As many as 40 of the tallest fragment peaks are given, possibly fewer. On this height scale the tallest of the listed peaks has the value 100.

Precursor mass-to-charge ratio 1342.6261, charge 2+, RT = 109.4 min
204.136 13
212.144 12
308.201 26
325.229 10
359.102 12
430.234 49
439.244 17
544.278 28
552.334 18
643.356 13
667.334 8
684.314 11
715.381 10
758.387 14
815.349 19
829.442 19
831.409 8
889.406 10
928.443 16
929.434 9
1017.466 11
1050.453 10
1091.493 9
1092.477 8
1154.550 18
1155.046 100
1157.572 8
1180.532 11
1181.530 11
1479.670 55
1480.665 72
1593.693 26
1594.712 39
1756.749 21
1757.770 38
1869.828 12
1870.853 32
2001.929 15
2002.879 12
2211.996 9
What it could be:
- DTC[Carbamidomethyl]PPLMLYNPTTYQMDVNPEGK, 99%
PTMs: carbamidomethylation on C3; Molecular formula: C116H178N28O39S3; Precursor mass error: +15.2 ppm; Explained intensity: 44%; Bonds covered: 12 of 22; Taxon: Homo sapiens; Observed mass: 2683.238 Da
Peak labels: 204.136 y2, 430.234 y4, 544.278 y5, 889.406 y8, 1017.466 y9, 1180.532 y10, 1479.670 y13, 1593.693 y14, 1154.550 y20++, 684.314 b6, 815.349 b7, 928.443 b8, 1091.493 b9, 359.102 b3-H2O, 1181.530 y10 M+1, 1480.665 y13 M+1

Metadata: Derived from Homo sapiens. The protease here was trypsin. Instrument: Q Exactive (fragmentation by HCD).